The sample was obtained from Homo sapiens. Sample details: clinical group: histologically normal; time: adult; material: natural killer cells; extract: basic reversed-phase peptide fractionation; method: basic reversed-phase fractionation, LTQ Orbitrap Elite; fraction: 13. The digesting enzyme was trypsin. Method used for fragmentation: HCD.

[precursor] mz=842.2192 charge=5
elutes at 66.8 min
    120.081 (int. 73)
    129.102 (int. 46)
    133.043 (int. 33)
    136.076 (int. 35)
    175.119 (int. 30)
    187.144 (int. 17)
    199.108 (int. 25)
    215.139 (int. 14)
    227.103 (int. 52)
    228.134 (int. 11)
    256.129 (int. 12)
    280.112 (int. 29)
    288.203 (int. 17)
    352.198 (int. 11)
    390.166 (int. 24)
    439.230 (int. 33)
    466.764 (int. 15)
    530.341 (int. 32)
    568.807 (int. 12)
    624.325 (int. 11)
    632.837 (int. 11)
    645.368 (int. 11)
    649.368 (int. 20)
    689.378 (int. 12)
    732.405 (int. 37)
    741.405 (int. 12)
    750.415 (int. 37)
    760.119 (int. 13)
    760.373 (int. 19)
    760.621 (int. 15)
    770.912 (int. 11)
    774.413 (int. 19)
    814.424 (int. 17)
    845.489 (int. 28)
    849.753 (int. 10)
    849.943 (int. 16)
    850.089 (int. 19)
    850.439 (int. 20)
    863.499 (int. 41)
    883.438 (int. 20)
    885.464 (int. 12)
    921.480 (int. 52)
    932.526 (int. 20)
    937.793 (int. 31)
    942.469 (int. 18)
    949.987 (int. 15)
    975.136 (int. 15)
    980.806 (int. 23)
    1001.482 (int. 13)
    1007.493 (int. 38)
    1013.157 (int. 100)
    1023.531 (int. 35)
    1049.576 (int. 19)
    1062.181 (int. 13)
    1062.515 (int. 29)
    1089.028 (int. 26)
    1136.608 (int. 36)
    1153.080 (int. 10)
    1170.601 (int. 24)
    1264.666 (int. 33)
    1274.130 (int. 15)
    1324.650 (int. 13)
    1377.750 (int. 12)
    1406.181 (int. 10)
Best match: ITHSPLTIC[+57.0215]FPEYTGANKYDEAASYIQSKFEDLNKR - very high
Mods: carbamidomethylation on C9 | Precursor mass error: +5.4 ppm | Matched intensity: 84% | Backbone bonds with an ion: 29 of 35 | Protein match: Guanine nucleotide-binding protein G(i) subunit alpha-2 (GNAI2, P04899) | Position in protein: 279-314 | Species: Homo sapiens | Precursor neutral mass: 4206.060 Da | Residues whose order the peaks leave open: I1-T2, P5-L6, G15-N17, L33-K35
Identified fragments: y1+ 175.119; y4+ 530.341; y5+ 645.368; y6+ 774.413; y7+ 921.480; y8+ 1049.576; y9+ 1136.608; y9++ 568.807; y10+ 1264.666; y10++ 632.837; y11+ 1377.750; y11++ 689.378; y12++ 770.912; y13++ 814.424; y14++ 849.943; y15++ 885.464; y16++ 949.987; y17++ 1007.493; y18++ 1089.028; y19++ 1153.080; y22++ 1274.130; y22+++ 849.753; y23++ 1324.650; y23+++ 883.438; y24++ 1406.181; y24+++ 937.793; y25+++ 980.806; y26+++ 1013.157; y27+++ 1062.181; b2+ 215.139; b3+ 352.198; b4+ 439.230; b6+ 649.368; b7+ 750.415; b8+ 863.499; b9+ 1023.531; b10+ 1170.601; y10-NH3++ 624.325; b7-H2O+ 732.405; b8-H2O+ 845.489; a2+ 187.144; internal PE-CO 199.108; internal PE 227.103; internal LN 228.134; internal PEY 390.166; F immonium 120.081; C(cam) immonium 133.043; Y immonium 136.076; y22+++ 13C 850.089; y14++ 13C 850.439; y27+++ 13C 1062.515